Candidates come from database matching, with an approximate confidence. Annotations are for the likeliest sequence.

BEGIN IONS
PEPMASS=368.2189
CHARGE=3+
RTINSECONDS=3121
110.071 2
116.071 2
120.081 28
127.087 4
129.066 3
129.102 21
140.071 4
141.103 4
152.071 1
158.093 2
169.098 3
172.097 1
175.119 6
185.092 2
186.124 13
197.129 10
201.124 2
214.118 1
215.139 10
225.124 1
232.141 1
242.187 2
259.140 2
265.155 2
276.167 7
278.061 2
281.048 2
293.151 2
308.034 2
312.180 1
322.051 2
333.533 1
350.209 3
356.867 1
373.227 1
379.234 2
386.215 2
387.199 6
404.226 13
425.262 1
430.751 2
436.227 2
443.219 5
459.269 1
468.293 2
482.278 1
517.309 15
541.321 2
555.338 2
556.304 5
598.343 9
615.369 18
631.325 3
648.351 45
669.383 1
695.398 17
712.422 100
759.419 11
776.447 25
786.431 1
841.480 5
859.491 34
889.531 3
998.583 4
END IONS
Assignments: [(158.093, "y1-NH3"), (175.119, "y1"), (186.124, "a2"), (214.118, "b2"), (259.140, "y2-NH3"), (276.167, "y2"), (373.227, "int(IKM)"), (386.215, "y3-H2O"), (387.199, "y3-NH3"), (404.226, "y3"), (517.309, "y4"), (631.325, "y5-NH3"), (648.351, "y5"), (759.419, "y6-NH3"), (776.447, "y6"), (889.531, "y7")]
Match: NVIKMIQTR [almost certain, 99%]
Elemental formula: C47H87N15O13S | Monoisotopic mass: 1101.6328 Da | Intensity explained: 32% | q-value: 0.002 | From protein: Antiviral innate immune response receptor RIG-I (RIGI, O95786) | Location: 720-728 | Species: Homo sapiens | Order not shown by the fragments: N1-V2

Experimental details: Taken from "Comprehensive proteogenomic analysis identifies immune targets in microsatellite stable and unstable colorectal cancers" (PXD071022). Species: Homo sapiens. Experimental condition: material: primary tumor tissue (colon); clinical group: colorectal adenocarcinoma; extract: HLA class I peptides (W6/32 immunoprecipitation). Note that the peptides were measured with no protease digestion. MS instrument: Orbitrap Ascend.